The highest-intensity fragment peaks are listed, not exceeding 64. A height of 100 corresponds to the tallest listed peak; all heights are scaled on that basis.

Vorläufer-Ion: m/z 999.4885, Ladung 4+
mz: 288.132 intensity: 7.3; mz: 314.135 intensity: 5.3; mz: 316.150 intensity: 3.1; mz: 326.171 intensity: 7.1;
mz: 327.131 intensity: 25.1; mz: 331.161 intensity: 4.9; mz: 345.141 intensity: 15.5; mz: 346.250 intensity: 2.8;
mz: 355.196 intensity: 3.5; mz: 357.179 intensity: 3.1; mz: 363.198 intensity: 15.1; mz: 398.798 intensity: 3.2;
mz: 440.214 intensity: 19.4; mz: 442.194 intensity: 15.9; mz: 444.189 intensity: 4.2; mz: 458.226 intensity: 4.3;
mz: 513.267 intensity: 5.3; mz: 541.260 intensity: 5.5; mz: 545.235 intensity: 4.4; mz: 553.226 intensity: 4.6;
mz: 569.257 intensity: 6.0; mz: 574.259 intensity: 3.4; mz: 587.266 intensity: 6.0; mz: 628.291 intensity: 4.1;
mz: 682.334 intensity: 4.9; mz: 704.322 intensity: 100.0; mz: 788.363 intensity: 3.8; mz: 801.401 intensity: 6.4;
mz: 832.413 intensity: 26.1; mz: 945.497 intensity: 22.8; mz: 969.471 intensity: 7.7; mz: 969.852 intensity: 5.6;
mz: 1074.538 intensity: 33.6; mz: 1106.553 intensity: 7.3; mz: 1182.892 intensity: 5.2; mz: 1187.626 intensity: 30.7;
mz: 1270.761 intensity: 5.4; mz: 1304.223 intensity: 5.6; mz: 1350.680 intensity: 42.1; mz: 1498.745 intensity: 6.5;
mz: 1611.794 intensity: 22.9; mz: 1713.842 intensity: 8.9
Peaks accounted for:
m/z 704.322: y6+
m/z 1350.680: y11+
m/z 1074.538: y9+
m/z 1187.626: y10+
m/z 832.413: y7+
m/z 327.131: b3-H2O+
m/z 1611.794: y13+
m/z 945.497: y8+
m/z 440.214: b4-H2O+
m/z 442.194: QPTD internal
m/z 345.141: b3+
m/z 363.198: y3+
m/z 969.471: b8-H2O+
m/z 288.132: TW internal
m/z 801.401: b7+
m/z 569.257: b5-H2O+
m/z 587.266: b5+
m/z 541.260: PTDQV internal
m/z 314.135: PTD internal
m/z 682.334: b6-H2O+
m/z 545.235: TWEQ internal
m/z 458.226: b4+
m/z 444.189: WEQ internal
m/z 628.291: PTDQVS internal
m/z 355.196: KPE internal
Top candidate: DQTIELTWEQPTDQVSASGPVTNFYIELKPEDSTR
Assignment confidence: 0.90
Modified residues: none; Error: +3.2 ppm; Matched intensity: 84%; Bond coverage: 12 of 34; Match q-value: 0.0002; Precursor neutral mass: 3993.925 Da; Residues the ladder does not order: D1-T3, L6-T7, W8-T22, N23-F24, P30-D32, S33-R35

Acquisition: The sample material stems from Schistosoma mansoni. Sample conditions: material: esophageal fragment; time: adult, 45 days after mouse infection. Peptides were produced with trypsin as the protease.